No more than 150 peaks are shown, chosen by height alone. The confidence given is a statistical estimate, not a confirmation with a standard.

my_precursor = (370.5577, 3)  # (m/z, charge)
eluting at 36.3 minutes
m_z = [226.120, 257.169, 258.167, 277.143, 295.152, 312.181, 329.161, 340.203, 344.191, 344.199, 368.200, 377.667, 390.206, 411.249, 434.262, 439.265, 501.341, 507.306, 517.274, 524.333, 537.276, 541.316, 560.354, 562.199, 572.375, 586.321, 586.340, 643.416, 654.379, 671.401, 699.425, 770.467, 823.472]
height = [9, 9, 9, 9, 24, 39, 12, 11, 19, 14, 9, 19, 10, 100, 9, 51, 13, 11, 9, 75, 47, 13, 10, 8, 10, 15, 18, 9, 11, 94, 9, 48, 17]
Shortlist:
1) [Carbamidomethyl]-GKPVFIVHR (uncertain)
2) GK[Carbamidomethyl]PVFIVHR (outside chance)
Neutral mass: 1108.651 Da
Fragment assignments (top candidate): 312.181 = y2 +HR | 411.249 = y3 +V | 524.333 = y4 +I | 671.401 = y5 +F | 770.467 = y6 +V | 434.262 = y7++ +P | 340.203 = b3 +[Carbamidomethyl]-GKP | 439.265 = b4 +V | 586.340 = b5 +F | 699.425 = b6 +I | 295.152 = y2-NH3 | 507.306 = y4-NH3 | 654.379 = y5-NH3 | 226.120 = b2-NH3 | 344.199 = internal-PVF

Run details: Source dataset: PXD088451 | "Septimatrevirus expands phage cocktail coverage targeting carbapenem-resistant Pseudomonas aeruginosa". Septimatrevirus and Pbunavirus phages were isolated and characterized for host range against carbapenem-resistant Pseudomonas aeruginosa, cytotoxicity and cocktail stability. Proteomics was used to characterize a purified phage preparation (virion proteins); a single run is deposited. Proteins were subjected to digestion with trypsin. The measurements were made on timsTOF HT.